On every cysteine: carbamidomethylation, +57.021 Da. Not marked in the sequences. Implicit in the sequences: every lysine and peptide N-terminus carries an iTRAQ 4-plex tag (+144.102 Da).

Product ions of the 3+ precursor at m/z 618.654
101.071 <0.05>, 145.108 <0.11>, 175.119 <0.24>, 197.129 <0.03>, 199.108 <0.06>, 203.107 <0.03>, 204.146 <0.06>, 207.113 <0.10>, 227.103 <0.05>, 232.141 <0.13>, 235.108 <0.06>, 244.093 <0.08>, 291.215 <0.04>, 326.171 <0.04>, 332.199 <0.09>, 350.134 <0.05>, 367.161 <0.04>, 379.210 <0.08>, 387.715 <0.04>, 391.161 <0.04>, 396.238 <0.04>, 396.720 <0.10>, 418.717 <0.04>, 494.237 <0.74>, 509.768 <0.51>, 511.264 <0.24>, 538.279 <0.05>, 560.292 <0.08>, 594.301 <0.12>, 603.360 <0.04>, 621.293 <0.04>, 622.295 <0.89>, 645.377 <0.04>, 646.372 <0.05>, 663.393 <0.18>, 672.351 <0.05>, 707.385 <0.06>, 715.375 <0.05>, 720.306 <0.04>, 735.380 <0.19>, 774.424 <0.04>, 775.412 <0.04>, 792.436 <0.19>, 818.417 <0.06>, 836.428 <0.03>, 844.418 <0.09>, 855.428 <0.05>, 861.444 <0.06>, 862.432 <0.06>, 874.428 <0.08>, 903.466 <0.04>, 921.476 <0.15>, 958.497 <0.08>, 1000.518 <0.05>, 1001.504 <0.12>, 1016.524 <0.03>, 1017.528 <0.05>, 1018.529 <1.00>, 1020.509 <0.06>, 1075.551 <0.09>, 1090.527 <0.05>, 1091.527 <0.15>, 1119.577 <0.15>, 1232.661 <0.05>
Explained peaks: 101.071 = imm Q, 145.108 = cleaved tag, 175.119 = y1, 199.108 = internal TP, 204.146 = a1, 227.103 = internal PE, 232.141 = b1, 244.093 = internal DQ, 332.199 = y4^2+, 379.210 = b2, 387.715 = y5-H2O^2+, 391.161 = internal FDQ, 396.720 = y5^2+, 494.237 = b3, 509.768 = y7^2+, 560.292 = y8^2+, 594.301 = a4, 622.295 = b4, 645.377 = y4-H2O, 663.393 = y4, 672.351 = y10-NH3^2+, 707.385 = a5, 715.375 = internal PEESK, 735.380 = b5, 774.424 = y5-H2O, 775.412 = y5-NH3, 792.436 = y5, 818.417 = b6-H2O, 836.428 = b6, 844.418 = internal PEESKE, 903.466 = y6-H2O, 921.476 = y6, 1000.518 = y7-H2O, 1001.504 = y7-NH3, 1018.529 = y7, 1119.577 = y8, 1232.661 = y9
Likeliest peptide: SFDQLTPEESKER, confident, 99%
Modifications: only the fixed ones
Elemental formula: C74[13C]6H128N20[15N]2O28
Share of listed intensity explained: 78%
Backbone bonds with an ion: 10 of 12
Protein match: Calumenin (Calu, O35887)
Protein positions: 60-72
Species: Mus musculus
Measured neutral mass: 1852.940 Da
Residues whose order the peaks leave open: S10-E12

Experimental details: The sample was obtained from Mus musculus. Sample details: material: sperm; itraq mix: Cmtm4 knockout and wild type. Peptides were produced with trypsin as the protease. Spectra from Q Exactive.